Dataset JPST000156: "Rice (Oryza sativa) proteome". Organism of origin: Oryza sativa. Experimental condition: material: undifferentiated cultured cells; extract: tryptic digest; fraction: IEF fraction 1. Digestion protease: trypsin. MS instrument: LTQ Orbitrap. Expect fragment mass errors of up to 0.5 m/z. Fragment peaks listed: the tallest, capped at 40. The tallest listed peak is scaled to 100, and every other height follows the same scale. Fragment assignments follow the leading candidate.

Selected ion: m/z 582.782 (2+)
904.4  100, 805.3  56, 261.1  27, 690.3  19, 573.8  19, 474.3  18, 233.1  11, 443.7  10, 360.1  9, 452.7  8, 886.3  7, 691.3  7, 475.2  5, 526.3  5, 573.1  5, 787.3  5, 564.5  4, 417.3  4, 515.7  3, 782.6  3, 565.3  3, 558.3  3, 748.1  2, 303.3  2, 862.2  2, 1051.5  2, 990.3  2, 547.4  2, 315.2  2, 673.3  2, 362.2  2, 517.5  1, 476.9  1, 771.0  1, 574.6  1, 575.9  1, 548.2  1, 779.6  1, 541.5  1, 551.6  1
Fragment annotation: 233.1 -> a2, 261.1 -> b2, 303.3 -> y3, 360.1 -> y4 or b3, 417.3 -> y5, 443.7 -> y10-H2O 2+, 452.7 -> y10 2+, 474.3 -> y6, 475.2 -> b4, 526.3 -> y11 2+, 558.3 -> b5-H2O, 573.8 -> precursor-H2O 2+, 690.3 -> y8, 691.3 -> b6, 805.3 -> y9, 862.2 -> b9, 886.3 -> y10-H2O, 904.4 -> y10, 990.3 -> b11, 1051.5 -> y11
Best candidate: LFVDTDGGGGAR (0.99)
Mods: none
Chemical formula: C49H77N15O18
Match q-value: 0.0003
Precursor neutral mass: 1163.549 Da
Order not fixed by the main ion series: T5-D6, G10-A11